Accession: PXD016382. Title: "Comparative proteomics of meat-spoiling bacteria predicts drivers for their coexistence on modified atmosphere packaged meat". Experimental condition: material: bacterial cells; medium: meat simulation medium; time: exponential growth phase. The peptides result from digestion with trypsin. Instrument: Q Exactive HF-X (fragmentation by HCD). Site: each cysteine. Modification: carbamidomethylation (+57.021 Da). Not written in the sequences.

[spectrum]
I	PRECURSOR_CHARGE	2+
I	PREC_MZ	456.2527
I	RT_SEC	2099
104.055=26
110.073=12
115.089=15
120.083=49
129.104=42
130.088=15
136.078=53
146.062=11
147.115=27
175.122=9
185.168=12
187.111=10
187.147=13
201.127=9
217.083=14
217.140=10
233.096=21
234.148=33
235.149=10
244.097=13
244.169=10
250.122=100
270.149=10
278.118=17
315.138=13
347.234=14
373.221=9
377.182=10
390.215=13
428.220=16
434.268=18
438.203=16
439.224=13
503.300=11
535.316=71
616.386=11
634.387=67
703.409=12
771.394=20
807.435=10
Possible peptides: {"NYVTSLSK": 0.99}
Molecular formula: C40H66N10O14
Theoretical neutral mass: 910.4760 Da
Intensity explained: 54%
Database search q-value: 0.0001
Identified fragments:
mz,ion
147.115,y1
234.148,y2
347.234,y3
434.268,y4
535.316,y5
634.387,y6
278.118,b2
129.104,y1-H2O
130.088,y1-NH3
250.122,a2
201.127,internal-VT
136.078,immonium Y